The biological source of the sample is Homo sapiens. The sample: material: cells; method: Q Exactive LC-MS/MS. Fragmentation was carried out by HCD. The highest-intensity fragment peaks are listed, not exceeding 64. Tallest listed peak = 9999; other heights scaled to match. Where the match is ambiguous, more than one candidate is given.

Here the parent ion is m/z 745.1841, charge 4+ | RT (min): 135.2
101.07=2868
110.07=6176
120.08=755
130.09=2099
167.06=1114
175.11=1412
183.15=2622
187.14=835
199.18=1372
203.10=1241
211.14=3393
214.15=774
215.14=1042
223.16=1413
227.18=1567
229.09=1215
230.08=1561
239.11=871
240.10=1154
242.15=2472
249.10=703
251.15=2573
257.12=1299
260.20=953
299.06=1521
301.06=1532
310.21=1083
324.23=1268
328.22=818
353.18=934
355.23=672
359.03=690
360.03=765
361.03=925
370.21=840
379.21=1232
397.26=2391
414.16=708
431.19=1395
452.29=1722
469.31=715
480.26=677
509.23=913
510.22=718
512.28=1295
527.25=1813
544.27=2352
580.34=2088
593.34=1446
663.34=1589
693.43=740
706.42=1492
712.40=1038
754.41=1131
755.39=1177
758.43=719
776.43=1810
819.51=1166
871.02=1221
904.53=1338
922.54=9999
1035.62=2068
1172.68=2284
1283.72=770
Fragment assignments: 260.20 is y2 | 397.26 is y3 | 512.28 is y4 | 712.40 is y6 | 922.54 is y8 | 1035.62 is y9 | 1172.68 is y10 | 871.02 is y15^2 | 203.10 is b2 | 431.19 is b4 | 544.27 is b5 | 754.41 is b7 | 130.09 is y1-17 | 593.34 is y5-18 | 904.53 is y8-18 | 1283.72 is y11-17 | 414.16 is b4-17 | 527.25 is b5-17 | 175.11 is a2 | 183.15 is internal IP-28 | 187.14 is internal LT-28 | 199.18 is internal LL-28 | 211.14 is internal IP | 214.15 is internal LQ-28 | 215.14 is internal LT | 223.16 is internal HL-28 | 227.18 is internal LL | 229.09 is internal NN | 242.15 is internal LQ | 251.15 is internal HL | 257.12 is internal QQ | 310.21 is internal LLT-18 | 324.23 is internal IPL | 328.22 is internal LLT | 355.23 is internal LLQ | 370.21 is internal LQQ | 379.21 is internal LQH | 452.29 is internal PLLQ | 480.26 is internal TLQH | 580.34 is internal PLLQQ | 663.34 is internal PLTVDH | 693.43 is internal PLLQQI | 101.07 is Q immonium | 110.07 is H immonium
Best hit: TTNNIPLLQQILLTLQHLPLTVDHLK isolated at M+1
Confidence in the match: tentative, 45%
Close rivals: TTNNIPLLQ[Deamidated]QILLTLQHLPLTVDHLK (speculative, 15%); TTNNIPLLQQ[Deamidated]ILLTLQHLPLTVDHLK (speculative, 15%); TTNNIPLLQQILLTLQ[Deamidated]HLPLTVDHLK (speculative, 10%)
Protein match: Serine/threonine-protein phosphatase 1 regulatory subunit 10 (PPP1R10, Q96QC0) | Location: 84-109